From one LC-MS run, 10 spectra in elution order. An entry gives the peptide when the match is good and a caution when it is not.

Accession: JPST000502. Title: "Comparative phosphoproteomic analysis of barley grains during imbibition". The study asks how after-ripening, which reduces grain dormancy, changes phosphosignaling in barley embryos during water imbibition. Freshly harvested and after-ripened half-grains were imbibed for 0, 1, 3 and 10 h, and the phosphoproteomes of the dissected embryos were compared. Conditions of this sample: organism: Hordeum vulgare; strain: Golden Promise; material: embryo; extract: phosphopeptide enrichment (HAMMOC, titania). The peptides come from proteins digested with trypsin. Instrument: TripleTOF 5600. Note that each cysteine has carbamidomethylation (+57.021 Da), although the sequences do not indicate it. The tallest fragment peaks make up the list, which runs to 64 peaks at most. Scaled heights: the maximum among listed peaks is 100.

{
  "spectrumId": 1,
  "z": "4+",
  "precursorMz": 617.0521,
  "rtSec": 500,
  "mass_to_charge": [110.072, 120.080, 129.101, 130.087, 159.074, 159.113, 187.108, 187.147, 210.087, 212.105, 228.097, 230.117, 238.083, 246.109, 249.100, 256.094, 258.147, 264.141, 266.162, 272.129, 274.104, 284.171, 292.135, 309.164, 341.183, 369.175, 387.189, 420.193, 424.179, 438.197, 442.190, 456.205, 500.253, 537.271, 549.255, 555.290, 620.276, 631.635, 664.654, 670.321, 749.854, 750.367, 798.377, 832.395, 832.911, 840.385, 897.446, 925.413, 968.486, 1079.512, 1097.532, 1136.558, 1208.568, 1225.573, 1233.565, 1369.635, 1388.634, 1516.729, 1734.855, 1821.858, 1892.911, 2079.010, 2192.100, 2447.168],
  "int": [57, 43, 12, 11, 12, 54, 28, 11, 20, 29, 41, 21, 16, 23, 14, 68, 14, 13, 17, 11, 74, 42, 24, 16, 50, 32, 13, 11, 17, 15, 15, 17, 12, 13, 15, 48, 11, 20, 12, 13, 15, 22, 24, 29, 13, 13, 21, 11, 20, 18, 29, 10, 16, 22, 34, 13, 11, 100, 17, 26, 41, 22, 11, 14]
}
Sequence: DGTISVASAFPGHQEAVQDRDHK (very strong, 99%)
Precursor error: +2.5 ppm | Explained intensity: 68% | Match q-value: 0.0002 | Measured neutral mass: 2464.179 Da
Fragment ions:
284.171 y2
555.290 y4
670.321 y5
798.377 y6
897.446 y7
968.486 y8
1097.532 y9
1225.573 y10
1516.729 y13
832.395 y14^2+
1734.855 y15
1821.858 y16
1892.911 y17
631.635 y17^3+
664.654 y18^3+
2079.010 y19
2192.100 y20
274.104 b3
387.189 b4
129.101 y1-H2O
130.087 y1-NH3
266.162 y2-H2O
1079.512 y9-H2O
1208.568 y10-NH3
749.854 y13-H2O^2+
750.367 y13-NH3^2+
256.094 b3-H2O
369.175 b4-H2O
456.205 b5-H2O
246.109 a3
159.074 internal-GT
159.113 internal-SV-CO
187.108 internal-SV
620.276 internal-PGHQEA
110.072 immonium H
120.080 immonium F

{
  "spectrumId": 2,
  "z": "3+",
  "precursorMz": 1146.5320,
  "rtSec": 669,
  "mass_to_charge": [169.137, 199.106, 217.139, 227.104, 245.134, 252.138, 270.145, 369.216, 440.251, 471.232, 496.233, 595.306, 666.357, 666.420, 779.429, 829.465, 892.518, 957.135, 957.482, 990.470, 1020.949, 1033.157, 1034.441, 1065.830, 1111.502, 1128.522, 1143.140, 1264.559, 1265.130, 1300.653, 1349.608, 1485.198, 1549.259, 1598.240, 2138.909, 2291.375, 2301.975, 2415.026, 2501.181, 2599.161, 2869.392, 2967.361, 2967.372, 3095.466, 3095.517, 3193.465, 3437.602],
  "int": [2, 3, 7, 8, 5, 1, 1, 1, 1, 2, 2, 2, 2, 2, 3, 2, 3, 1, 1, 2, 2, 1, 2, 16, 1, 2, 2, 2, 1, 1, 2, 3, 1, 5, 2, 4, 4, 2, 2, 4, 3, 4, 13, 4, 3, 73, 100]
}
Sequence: LMPEPTAVALLYAQQQQQLM(ox)HDNMGS(ph)GIEK (weak, 50%); LMPEPTAVALLYAQQQQQLMHDNM(ox)GS(ph)GIEK (weak, 40%)
The site of the modification is ambiguous.
Measured neutral mass: 3436.574 Da
Fragment ions for the leading candidate:
1034.441 y17^2+
2138.909 y18
2301.975 y19
2415.026 y20
1264.559 y21^2+
2599.161 y22
1349.608 y23^2+
2967.372 y26
3193.465 y28
245.134 b2
471.232 b4
1020.949 y18-H3PO4^2+
2501.181 y22-H3PO4
1300.653 y23-H3PO4^2+
2869.392 y26-H3PO4
3095.517 y28-H3PO4
217.139 a2
3437.602 parent
199.106 internal-PT
227.104 internal-PE
270.145 internal-PTA
369.216 internal-PTAV
440.251 internal-PTAVA
595.306 internal-PEPTAV

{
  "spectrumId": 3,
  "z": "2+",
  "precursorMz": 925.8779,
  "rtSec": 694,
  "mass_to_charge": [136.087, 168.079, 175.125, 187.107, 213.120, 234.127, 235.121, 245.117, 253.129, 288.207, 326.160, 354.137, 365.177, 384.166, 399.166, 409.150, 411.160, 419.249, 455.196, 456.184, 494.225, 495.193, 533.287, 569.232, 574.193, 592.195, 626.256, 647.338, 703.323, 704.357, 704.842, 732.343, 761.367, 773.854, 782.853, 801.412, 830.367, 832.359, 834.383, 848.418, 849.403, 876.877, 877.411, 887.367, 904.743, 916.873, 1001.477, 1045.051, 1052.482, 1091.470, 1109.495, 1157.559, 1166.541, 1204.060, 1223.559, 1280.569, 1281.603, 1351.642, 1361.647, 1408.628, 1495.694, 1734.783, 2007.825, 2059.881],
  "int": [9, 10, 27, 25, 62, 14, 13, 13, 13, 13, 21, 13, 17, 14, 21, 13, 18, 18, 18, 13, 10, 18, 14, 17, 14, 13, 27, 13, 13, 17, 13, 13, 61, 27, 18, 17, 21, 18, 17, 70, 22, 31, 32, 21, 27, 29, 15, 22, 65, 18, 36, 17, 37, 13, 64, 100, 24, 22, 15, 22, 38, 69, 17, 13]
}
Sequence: TSS(ph)SGAGGGGGFSGGNNMLR (very weak, 35%); TSSS(ph)GAGGGGGFSGGNNMLR (very weak, 30%); TS(ph)SSGAGGGGGFSGGNNMLR (very weak, 15%); T(ph)SSSGAGGGGGFSGGNNMLR (very weak, 15%)
The site of the modification is ambiguous.
Measured neutral mass: 1849.741 Da
Fragment ions for the leading candidate:
288.207 y2
419.249 y3
533.287 y4
647.338 y5
704.357 y6
761.367 y7
848.418 y8
1052.482 y10
1109.495 y11
1166.541 y12
1223.559 y13
1280.569 y14
1351.642 y15
1408.628 y16
1495.694 y17
782.853 y18-H3PO4^2+
876.877 parent-H3PO4^2+
916.873 parent-H2O^2+

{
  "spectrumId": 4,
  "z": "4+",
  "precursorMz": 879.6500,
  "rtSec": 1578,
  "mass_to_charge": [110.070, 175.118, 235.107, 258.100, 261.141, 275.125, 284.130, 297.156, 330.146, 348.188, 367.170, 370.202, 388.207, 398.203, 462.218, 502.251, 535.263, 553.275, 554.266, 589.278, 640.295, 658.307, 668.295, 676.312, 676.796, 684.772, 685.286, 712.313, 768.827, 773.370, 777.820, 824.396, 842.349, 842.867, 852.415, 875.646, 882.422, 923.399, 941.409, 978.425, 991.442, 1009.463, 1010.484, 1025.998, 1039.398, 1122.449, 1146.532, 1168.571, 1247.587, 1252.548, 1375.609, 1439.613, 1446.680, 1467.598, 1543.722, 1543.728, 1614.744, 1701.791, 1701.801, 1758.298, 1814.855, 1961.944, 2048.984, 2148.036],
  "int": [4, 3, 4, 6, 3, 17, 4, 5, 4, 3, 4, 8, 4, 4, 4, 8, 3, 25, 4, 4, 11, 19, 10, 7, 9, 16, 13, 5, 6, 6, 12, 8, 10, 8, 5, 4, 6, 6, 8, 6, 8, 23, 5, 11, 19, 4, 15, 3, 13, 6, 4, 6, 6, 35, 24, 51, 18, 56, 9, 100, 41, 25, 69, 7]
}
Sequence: HHLGGSS(ph)PGETNNVSFLSAPAQTHQGGVDTNYR (moderate, 70%); HHLGGSSPGET(ph)NNVSFLSAPAQTHQGGVDTNYR (very weak, 20%)
The site of the modification is ambiguous.
Measured neutral mass: 3514.571 Da
Fragment ions for the leading candidate:
175.118 y1
553.275 y4
668.295 y5
824.396 y7
1009.463 y9
1146.532 y10
1247.587 y11
1375.609 y12
1446.680 y13
1543.722 y14
1614.744 y15
1701.791 y16
1814.855 y17
1961.944 y18
2048.984 y19
2148.036 y20
275.125 b2
388.207 b3
502.251 b5
589.278 b6
1039.398 b10
684.772 b13^2+
1467.598 b14
777.820 b15^2+
535.263 y4-H2O
991.442 y9-H2O
370.202 b3-H2O
658.307 b7-H3PO4
941.409 b10-H3PO4
1122.449 b11-H2O
768.827 b15-H2O^2+
842.349 b16-H2O^2+
978.425 b19-NH3^2+
1439.613 a14
1758.298 parent^2+
235.107 internal-SF
297.156 internal-PAQ
348.188 internal-SFL
367.170 internal-QTH
398.203 internal-PAQT
110.070 immonium H

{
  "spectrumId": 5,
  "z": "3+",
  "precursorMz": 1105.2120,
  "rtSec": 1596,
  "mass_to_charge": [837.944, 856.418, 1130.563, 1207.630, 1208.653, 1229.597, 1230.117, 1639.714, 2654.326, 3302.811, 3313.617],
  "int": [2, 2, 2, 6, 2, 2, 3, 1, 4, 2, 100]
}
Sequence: (ac)-ASSDEKPVPTPASTGGDGGPAGKPTTTSTMLLDK (weak, 60%); anything else (weak, 40%)
Measured neutral mass: 3312.614 Da
Fragment ions:
1207.630 y11
837.944 y17^2+
1130.563 y24^2+
1229.597 y26^2+
2654.326 y28
856.418 b8
1639.714 b17
3313.617 parent

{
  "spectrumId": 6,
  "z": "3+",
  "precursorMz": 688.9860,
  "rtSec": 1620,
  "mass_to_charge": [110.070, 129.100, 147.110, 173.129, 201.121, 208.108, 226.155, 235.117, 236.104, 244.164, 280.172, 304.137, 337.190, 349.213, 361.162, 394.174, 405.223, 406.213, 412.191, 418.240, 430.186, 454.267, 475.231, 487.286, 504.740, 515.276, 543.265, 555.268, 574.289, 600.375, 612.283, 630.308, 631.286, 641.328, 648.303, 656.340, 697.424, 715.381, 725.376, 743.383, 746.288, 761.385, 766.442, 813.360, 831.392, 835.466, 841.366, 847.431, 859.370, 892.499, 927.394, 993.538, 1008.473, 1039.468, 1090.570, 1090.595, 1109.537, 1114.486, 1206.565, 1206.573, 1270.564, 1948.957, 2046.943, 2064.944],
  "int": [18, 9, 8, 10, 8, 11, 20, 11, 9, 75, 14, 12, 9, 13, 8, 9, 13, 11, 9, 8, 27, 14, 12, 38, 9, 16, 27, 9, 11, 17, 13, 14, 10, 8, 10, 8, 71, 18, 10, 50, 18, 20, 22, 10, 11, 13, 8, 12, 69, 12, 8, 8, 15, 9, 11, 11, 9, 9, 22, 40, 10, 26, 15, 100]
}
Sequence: LSSS(ph)PHGIPTGSS(ph)PIGSVPK (moderate, 70%); LSS(ph)SPHGIPTGSS(ph)PIGSVPK (very weak, 15%); LSSS(ph)PHGIPTGS(ph)SPIGSVPK (very weak, 5%)
The site of the modification is ambiguous.
Measured neutral mass: 2063.936 Da
Fragment ions for the leading candidate:
147.110 y1
244.164 y2
487.286 y5
600.375 y6
697.424 y7
349.213 y7^2+
1008.473 y10
504.740 y10^2+
1109.537 y11
555.268 y11^2+
1206.573 y12
201.121 b2
746.288 b7
859.370 b8
430.186 b8^2+
1114.486 b11
129.100 y1-H2O
226.155 y2-H2O
766.442 y8-H3PO4
648.303 b7-H3PO4
761.385 b8-H3PO4
841.366 b8-H2O
1039.468 b10-H2O
1270.564 b13-H3PO4
173.129 a2
2064.944 parent
235.117 internal-PH
405.223 internal-PHGI
454.267 internal-PIGSV
110.070 immonium H

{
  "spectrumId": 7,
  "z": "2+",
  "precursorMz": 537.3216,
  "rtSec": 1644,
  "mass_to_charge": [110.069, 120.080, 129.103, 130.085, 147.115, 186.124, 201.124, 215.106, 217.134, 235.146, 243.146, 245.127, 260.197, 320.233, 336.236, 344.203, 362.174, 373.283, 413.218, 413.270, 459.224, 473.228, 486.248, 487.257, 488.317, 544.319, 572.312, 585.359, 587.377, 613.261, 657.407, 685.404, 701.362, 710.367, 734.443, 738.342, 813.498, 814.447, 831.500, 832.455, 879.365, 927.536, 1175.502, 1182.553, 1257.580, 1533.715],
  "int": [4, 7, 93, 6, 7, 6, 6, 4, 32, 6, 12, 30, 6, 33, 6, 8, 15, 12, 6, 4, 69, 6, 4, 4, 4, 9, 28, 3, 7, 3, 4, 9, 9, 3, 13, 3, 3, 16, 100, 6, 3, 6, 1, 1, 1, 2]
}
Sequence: GGKPFVDILK (very strong, 99%)
Precursor error: +0.5 ppm | Explained intensity: 66% | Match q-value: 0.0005 | Measured neutral mass: 1072.629 Da
Fragment ions:
147.115 y1
260.197 y2
373.283 y3
488.317 y4
587.377 y5
734.443 y6
831.500 y7
243.146 b3
701.362 b7
814.447 b8
927.536 b9
129.103 y1-H2O
130.085 y1-NH3
813.498 y7-H2O
362.174 internal-FVD
459.224 internal-PFVD
572.312 internal-PFVDI
120.080 immonium F

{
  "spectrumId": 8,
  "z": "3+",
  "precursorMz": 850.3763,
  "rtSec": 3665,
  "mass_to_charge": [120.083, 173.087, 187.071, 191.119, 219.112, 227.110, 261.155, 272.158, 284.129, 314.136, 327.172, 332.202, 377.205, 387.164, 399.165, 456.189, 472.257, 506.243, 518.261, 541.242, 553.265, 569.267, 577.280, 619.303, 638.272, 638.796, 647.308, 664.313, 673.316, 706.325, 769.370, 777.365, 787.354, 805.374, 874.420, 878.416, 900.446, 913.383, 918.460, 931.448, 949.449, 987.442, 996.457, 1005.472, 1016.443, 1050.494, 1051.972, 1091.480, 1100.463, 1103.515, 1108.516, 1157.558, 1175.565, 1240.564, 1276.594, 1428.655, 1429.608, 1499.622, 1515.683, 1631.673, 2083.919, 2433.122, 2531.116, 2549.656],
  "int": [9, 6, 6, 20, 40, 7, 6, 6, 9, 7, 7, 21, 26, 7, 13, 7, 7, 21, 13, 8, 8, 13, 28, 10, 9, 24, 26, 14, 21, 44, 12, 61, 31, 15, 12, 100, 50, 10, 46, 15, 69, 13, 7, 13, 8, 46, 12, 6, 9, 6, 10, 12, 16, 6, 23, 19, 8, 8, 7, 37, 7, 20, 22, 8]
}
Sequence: AFLGEEGTISTS(ph)PETATAEAETEK (strong, 95%)
Precursor error: -1.4 ppm | Explained intensity: 72% | Measured neutral mass: 2548.107 Da
Fragment ions:
377.205 y3
506.243 y4
577.280 y5
706.325 y6
777.365 y7
878.416 y8
949.449 y9
1050.494 y10
1276.594 y12
638.796 y12^2+
1631.673 y15
1016.443 y19^2+
219.112 b2
332.202 b3
518.261 b5
647.308 b6
805.374 b8
918.460 b9
1005.472 b10
1499.622 b14
931.448 y9-H2O
673.316 y13-H3PO4^2+
874.420 y17-H3PO4^2+
1100.463 y21-H2O^2+
787.354 b8-H2O
900.446 b9-H2O
1175.565 b12-H3PO4
191.119 a2
187.071 internal-GE
120.083 immonium F

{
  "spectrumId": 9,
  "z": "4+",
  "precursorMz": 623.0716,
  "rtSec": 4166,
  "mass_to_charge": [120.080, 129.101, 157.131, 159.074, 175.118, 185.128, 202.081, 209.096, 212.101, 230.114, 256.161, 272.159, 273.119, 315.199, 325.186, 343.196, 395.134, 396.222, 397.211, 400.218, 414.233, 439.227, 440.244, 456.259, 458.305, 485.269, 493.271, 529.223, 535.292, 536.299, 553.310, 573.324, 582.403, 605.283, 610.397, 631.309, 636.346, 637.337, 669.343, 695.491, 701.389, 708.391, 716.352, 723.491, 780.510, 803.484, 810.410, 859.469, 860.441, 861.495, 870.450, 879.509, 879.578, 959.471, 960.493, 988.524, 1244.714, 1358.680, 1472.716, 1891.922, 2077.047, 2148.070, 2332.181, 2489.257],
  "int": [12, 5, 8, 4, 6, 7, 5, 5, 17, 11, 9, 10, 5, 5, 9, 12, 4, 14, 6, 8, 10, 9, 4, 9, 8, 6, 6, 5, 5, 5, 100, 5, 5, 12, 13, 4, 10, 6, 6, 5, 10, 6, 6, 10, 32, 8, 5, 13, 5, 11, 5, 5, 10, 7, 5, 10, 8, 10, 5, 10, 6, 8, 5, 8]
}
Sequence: ASALAALSNAFNPSSKPKT(ph)PPPSR (strong, 85%); ASALAALSNAFNPSS(ph)KPKTPPPSR (very weak, 5%); ASALAALSNAFNPS(ph)SKPKTPPPSR (very weak, 5%)
The site of the modification is ambiguous.
Precursor error: +3.9 ppm | Explained intensity: 55% | Measured neutral mass: 2488.257 Da
Fragment ions for the leading candidate:
175.118 y1
456.259 y4
553.310 y5
959.471 y8
631.309 y11^2+
1358.680 y12
1472.716 y13
810.410 y14^2+
1891.922 y17
716.352 y20^3+
159.074 b2
230.114 b3
343.196 b4
414.233 b5
485.269 b6
439.227 y4-NH3
535.292 y5-H2O
636.346 y6-H3PO4
861.495 y8-H3PO4
212.101 b3-H2O
325.186 b4-H2O
396.222 b5-H2O
2489.257 parent
185.128 internal-AL
202.081 internal-SN
272.159 internal-SAL
273.119 internal-SNA
400.218 internal-PSSK
120.080 immonium F

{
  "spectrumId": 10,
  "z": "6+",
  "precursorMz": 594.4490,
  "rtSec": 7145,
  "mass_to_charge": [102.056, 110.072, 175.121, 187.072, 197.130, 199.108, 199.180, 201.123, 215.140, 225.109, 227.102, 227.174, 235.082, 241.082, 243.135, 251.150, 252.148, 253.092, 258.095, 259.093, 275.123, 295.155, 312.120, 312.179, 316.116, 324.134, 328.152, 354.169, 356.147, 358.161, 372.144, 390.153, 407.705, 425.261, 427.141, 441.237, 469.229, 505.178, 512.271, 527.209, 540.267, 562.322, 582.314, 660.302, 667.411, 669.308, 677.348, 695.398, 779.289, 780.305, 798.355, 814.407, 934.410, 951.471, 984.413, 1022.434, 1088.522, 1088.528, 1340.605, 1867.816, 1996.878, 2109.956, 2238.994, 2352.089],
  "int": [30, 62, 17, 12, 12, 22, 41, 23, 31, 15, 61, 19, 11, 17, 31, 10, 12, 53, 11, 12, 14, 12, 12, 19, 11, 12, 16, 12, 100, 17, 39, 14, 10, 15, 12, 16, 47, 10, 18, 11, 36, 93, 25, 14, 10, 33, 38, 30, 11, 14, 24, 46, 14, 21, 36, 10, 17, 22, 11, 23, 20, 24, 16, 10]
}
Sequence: LLPEELAEEADLELEGFAHDHDHHHDHIHR (very strong, 99%)
Precursor error: +1.3 ppm | Explained intensity: 59% | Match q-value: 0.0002 | Measured neutral mass: 3560.650 Da
Fragment ions:
175.121 y1
312.179 y2
425.261 y3
562.322 y4
677.348 y5
814.407 y6
407.705 y6^2+
951.471 y7
1088.522 y8
1340.605 y10
1867.816 y15
934.410 y15^2+
1996.878 y16
2109.956 y17
2238.994 y18
2352.089 y19
227.174 b2
582.314 b5
695.398 b6
295.155 y2-NH3
199.180 a2
316.116 internal-EAD
356.147 internal-PEE
358.161 internal-DLE
390.153 internal-HDH
469.229 internal-LPEE
505.178 internal-HDHD
527.209 internal-HDHH
540.267 internal-PEELA
669.308 internal-PEELAE
102.056 immonium E
110.072 immonium H